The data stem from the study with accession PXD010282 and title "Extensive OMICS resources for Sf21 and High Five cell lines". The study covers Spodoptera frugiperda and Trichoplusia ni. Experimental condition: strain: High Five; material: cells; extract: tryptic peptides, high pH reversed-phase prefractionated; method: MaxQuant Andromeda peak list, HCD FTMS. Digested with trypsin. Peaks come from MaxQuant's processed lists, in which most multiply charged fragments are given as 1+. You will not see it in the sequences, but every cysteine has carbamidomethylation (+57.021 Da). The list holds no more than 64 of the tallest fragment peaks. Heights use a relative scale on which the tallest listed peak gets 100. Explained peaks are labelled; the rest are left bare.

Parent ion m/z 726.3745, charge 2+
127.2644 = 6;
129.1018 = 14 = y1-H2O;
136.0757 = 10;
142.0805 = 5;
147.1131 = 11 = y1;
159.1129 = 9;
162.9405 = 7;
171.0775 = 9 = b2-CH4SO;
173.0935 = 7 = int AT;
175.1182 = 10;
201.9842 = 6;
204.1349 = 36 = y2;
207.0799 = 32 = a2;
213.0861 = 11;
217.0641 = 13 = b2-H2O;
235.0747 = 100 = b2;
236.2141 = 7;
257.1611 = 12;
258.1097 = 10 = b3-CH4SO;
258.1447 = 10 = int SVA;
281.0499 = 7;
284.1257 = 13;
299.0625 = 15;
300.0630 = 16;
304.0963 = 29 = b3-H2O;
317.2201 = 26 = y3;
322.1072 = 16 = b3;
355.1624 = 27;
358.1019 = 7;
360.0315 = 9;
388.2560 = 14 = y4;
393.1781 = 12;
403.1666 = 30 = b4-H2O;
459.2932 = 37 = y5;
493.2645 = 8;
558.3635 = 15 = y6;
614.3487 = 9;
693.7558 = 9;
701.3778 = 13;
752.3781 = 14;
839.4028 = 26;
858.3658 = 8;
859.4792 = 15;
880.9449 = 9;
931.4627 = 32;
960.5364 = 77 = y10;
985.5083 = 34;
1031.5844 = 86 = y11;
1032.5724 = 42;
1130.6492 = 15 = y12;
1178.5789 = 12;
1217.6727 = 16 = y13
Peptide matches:
1. M[+15.9949]SSVATDSVVAALGK, probability 0.99
Mods: oxidation on M1
Molecular formula: C60H106N16O23S
Theoretical neutral mass: 1450.7337 Da
Backbone bonds with an ion: 10 of 14
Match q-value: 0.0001
Order taken from the database: M1-S2, T6-V9